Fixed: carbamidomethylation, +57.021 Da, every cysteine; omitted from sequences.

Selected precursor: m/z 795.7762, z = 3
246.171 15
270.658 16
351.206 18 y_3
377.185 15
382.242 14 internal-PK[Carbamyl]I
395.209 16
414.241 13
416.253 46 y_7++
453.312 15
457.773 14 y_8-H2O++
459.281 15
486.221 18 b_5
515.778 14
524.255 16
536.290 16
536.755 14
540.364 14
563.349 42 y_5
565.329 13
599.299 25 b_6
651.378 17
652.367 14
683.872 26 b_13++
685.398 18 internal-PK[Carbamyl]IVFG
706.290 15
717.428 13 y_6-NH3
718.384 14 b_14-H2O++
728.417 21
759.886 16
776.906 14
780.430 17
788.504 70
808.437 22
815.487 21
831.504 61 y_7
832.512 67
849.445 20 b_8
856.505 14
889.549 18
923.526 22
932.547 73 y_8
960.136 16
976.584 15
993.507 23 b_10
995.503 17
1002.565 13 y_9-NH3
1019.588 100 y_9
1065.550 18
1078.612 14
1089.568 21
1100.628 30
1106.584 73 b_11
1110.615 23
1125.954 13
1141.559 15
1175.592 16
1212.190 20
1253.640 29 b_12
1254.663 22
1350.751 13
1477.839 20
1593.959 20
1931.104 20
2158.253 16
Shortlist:
- GEALDLLHGSLFLSTPK[Carbamyl]IVFGK (90%)
Calculated mass: 2384.3104 Da
Error: -1.5 ppm
Intensity explained: 42%
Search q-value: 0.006
Protein: L-lactate dehydrogenase C chain (Ldhc, P00342)
Species: Mus musculus
Observed mass: 2384.307 Da

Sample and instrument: Species sampled: Mus musculus. Sample details: material: sperm from caudal epididymis; time: 8 weeks old; multiplexed genotypes: Tmem232 knockout and wild type. The proteins were cleaved with trypsin. The mass spectrometer used for acquisition was timsTOF Pro. The software merged each recognised isotope cluster into one peak at charge 1.